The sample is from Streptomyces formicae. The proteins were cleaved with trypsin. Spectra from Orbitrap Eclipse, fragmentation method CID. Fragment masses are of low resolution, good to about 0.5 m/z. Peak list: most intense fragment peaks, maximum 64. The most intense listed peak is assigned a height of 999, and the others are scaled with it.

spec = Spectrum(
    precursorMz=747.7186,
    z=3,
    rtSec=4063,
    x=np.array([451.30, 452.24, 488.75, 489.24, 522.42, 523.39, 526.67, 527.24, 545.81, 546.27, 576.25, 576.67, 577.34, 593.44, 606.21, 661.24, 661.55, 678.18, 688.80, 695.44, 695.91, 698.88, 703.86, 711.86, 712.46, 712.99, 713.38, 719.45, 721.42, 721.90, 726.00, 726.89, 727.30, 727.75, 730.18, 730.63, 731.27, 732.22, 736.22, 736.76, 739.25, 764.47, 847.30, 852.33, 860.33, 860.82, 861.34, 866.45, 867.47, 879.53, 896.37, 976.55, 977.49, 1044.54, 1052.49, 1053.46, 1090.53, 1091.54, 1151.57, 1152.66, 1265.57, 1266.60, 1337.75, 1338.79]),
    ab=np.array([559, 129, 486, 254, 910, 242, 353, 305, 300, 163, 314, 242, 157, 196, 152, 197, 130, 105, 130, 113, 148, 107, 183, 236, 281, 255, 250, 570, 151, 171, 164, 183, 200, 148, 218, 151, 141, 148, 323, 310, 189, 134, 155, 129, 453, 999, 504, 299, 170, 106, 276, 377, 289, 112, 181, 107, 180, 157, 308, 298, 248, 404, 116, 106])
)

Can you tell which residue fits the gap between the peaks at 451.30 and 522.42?
They sit 71.12 apart, and that matches alanine (A) (residue mass 71.04).

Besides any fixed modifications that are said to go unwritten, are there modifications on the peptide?
Yes, the peptide is modified: a TMTpro tag on the N-terminus and a TMTpro tag on K15.

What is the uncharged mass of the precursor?
The value is 2240.134 Da, the product of (m/z − 1.00728) and 3.

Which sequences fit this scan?
[TMTpro]-GEDPYWVNPDGNAAK[TMTpro]
How sure: 99%
Alternative assignments: nothing close

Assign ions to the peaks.
451.30 (y1), 522.42 (y2), 593.44 (y3), 764.47 (y5), 879.53 (y6), 976.55 (y7), 488.75 (y7^2+), 1090.53 (y8), 545.81 (y8^2+), 606.21 (b3), 866.45 (b5), 1052.49 (b6), 1151.57 (b7), 576.25 (b7^2+), 1265.57 (b8), 860.82 (b13^2+), 452.24 (y1 iso1), 523.39 (y2 iso1), 867.47 (b5 iso1), 977.49 (y7 iso1), 1053.46 (b6 iso1), 1091.54 (y8 iso1)